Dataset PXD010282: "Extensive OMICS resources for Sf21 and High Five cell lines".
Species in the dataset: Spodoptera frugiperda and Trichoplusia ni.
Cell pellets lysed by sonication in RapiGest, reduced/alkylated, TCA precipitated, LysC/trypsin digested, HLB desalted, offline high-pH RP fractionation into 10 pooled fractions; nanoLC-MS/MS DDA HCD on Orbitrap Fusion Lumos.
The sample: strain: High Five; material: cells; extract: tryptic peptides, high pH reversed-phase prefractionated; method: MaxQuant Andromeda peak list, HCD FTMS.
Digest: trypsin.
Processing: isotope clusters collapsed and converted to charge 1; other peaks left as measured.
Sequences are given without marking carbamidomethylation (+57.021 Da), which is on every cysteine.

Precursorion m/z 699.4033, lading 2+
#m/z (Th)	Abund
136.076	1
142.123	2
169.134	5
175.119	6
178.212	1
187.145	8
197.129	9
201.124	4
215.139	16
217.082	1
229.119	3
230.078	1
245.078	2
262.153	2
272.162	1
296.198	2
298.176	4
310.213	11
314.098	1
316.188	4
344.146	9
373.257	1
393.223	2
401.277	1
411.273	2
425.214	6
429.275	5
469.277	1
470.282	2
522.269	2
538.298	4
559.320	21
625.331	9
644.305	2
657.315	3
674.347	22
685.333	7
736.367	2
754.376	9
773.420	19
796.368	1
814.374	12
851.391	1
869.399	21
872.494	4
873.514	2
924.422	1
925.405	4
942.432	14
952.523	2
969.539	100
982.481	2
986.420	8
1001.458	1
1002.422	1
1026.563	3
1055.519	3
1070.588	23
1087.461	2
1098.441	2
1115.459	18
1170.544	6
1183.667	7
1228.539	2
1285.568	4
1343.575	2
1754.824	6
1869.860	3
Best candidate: LTITPVVN(deam)GEVVR 0.99
Modifications: deamidation on N8
Theoretical neutral mass: 1396.7926 Da
Mass error: -0.4 ppm
Share of listed intensity explained: 58%
Bond coverage: 9 of 12
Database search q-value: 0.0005
Order not fixed by the main ion series: L1-T2, G9-E10
Fragment annotation:
ion	m/z
y1	175.119
a2	187.145
b2-H2O	197.129
int(EV-CO)	201.124
b2	215.139
int(EV)	229.119
int(PVV)	296.198
int(TPV)	298.176
b3-H2O	310.213
int(TIT)	316.188
y3	373.257
a4	401.277
b4	429.275
y5	559.320
y6-NH3	657.315
y6	674.347
y7	773.420
y8	872.494
y9	969.539
y10	1070.588
y11	1183.667